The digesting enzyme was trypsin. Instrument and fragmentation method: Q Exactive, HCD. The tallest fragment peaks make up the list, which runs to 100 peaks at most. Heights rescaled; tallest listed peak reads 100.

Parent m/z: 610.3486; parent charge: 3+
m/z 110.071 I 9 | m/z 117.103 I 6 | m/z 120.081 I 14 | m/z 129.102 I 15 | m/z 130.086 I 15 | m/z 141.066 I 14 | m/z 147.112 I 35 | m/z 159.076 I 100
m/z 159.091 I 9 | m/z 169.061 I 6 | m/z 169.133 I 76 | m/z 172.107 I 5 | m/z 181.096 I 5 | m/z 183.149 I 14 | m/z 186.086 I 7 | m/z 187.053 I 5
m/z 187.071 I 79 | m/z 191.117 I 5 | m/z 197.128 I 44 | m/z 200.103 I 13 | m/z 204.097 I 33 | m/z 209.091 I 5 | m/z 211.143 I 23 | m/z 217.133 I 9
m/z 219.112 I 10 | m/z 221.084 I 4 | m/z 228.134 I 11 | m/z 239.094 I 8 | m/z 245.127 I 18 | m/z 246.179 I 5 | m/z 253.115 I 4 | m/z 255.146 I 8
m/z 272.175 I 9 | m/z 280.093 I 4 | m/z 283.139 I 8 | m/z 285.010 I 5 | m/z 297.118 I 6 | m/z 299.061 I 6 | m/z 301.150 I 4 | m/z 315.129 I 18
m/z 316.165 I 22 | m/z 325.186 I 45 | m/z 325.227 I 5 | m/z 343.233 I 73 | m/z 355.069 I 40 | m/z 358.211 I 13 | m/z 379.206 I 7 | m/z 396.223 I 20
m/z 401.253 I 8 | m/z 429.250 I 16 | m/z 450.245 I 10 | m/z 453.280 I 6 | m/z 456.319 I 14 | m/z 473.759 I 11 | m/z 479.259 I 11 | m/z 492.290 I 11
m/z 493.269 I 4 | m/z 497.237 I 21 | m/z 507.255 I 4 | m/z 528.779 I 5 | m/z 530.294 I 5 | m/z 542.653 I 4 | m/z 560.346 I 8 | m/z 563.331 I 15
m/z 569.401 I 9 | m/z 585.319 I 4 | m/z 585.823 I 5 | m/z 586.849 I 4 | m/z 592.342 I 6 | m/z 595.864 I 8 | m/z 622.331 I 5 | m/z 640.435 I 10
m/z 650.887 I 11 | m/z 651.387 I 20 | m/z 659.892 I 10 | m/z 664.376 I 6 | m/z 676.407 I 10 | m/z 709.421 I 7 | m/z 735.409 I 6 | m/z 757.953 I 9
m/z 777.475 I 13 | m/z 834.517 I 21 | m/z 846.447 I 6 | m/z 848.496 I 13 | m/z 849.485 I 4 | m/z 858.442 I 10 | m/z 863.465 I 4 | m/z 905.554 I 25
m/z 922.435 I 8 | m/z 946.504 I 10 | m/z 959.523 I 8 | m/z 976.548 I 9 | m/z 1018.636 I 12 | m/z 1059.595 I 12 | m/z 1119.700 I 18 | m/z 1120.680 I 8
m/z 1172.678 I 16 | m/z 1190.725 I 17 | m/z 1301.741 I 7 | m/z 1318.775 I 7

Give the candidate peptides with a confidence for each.
DAQPVQATLAGHALLPVK
Estimated confidence: 99%
Next best: none in contention

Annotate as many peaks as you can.
- imm(H), 110.07
- y1-H2O, 129.10
- y1-NH3, 130.09
- y1, 147.11
- a2, 159.08
- b2-H2O, 169.06
- int(PV-CO), 169.13
- int(AQ-CO), 172.11
- int(LP-CO), 183.15
- b2, 187.07
- int(PV), 197.13
- int(AQ), 200.10
- int(LP), 211.14
- int(VQ), 228.13
- y2, 246.18
- int(QAT-H2O), 283.14
- b3-H2O, 297.12
- int(QAT), 301.15
- b3, 315.13
- int(QPV), 325.19
- y3, 343.23
- int(LAGH), 379.21
- int(AQPV), 396.22
- y9²⁺, 453.28
- y4, 456.32
- y11²⁺, 560.35
- y5, 569.40
- y12²⁺, 595.86
- y6, 640.44
- y13-H2O²⁺, 650.89
- y13-NH3²⁺, 651.39
- y13²⁺, 659.89
- y14²⁺, 709.42
- y15²⁺, 757.95
- y8, 834.52
- y17-H2O²⁺, 848.50
- y9, 905.55
- y10, 1018.64
- y12, 1190.73
- y13, 1318.78

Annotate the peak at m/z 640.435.
You are looking at y6 at m/z 640.435, which corresponds to the last 6 residues (ALLPVK), charge 1+.

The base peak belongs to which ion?
You are looking at a2 at m/z 159.076, which corresponds to the first 2 residues (DA), charge 1+, minus CO.